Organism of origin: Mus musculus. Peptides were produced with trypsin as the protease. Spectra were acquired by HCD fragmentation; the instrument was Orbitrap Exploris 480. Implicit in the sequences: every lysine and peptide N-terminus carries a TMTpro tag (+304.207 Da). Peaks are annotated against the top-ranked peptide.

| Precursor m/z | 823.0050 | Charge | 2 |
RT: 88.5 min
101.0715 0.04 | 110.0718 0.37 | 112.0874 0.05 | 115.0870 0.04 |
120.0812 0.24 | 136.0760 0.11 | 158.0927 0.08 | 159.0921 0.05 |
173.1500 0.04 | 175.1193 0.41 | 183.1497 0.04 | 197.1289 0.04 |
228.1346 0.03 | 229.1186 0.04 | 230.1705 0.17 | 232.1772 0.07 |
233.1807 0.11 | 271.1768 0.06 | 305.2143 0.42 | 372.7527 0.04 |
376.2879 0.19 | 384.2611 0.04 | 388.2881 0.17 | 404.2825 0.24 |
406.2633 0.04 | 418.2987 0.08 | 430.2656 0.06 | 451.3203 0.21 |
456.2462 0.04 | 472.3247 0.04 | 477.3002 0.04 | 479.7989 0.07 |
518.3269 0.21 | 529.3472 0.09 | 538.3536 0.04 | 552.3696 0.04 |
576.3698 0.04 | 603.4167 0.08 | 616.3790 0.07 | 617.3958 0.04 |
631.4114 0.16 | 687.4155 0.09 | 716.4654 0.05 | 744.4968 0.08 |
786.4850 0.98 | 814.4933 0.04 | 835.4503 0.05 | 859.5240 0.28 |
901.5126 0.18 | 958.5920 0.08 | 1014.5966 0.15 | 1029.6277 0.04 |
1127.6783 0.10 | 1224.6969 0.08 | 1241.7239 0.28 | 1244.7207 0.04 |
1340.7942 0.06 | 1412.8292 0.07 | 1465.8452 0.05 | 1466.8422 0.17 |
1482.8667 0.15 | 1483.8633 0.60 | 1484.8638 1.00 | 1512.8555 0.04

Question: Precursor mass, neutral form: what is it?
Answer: 1643.995 Da, the result of (m/z minus 1.00728) times 2.

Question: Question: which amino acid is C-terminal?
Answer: Arginine, R.

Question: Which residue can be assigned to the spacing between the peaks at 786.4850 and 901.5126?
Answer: They sit 115.0276 apart, and that matches aspartate (D) (residue mass 115.0269).

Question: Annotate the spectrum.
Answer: immonium R-NH3 at 112.0874, y1-NH3 at 158.0927, y1 at 175.1193, internal NI at 228.1346, internal LD at 229.1186, y2-NH3 at 271.1768, whole tag at 305.2143, a1 at 376.2879, y3-NH3 at 384.2611, b1 at 404.2825, internal NILD at 456.2462, y4 at 472.3247, b2 at 518.3269, y5 at 529.3472, a3 at 603.4167, y6 at 616.3790, b3 at 631.4114, y7 at 687.4155, b4 at 744.4968, y8 at 786.4850, precursor-NH3^2 at 814.4933, b5 at 859.5240, y9 at 901.5126, b6 at 958.5920, y10 at 1014.5966, b7 at 1029.6277, y11 at 1127.6783, y12-NH3 at 1224.6969, y12 at 1241.7239, b10 at 1244.7207

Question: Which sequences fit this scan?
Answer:
1. VNILDVASGALLR [99%]

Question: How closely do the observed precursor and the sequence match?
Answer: The error is +3.6 ppm, given a calculated m/z of 823.0020.